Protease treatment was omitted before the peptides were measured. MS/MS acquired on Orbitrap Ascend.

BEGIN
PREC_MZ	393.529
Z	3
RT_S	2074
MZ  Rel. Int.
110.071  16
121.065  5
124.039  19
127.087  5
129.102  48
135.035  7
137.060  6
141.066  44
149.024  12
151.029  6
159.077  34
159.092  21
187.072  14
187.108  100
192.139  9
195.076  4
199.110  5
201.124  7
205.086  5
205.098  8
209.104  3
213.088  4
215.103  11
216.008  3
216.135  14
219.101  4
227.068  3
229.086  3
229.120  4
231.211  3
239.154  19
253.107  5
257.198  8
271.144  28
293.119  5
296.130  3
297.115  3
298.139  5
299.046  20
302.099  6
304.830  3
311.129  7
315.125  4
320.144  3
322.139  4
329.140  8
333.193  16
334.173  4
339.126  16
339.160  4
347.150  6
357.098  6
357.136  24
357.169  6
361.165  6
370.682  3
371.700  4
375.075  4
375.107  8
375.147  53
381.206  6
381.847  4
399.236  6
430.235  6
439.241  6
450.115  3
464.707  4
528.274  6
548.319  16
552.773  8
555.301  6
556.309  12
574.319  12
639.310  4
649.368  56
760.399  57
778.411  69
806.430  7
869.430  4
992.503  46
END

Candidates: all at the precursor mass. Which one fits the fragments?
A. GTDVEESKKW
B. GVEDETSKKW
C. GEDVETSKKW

It is C, GEDVETSKKW. Ion types: b and y; matched: 4 for A, 5 for B and 9 for C.

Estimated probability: 0.99
Peak annotations: 205.098 y1 | 333.193 y2 | 548.319 y4 | 649.368 y5 | 778.411 y6 | 439.241 y7²⁺ | 992.503 y8 | 187.072 b2 | 302.099 b3 | 760.399 y6-H2O | 430.235 y7-H2O²⁺ | 159.077 a2 | 159.092 imm. W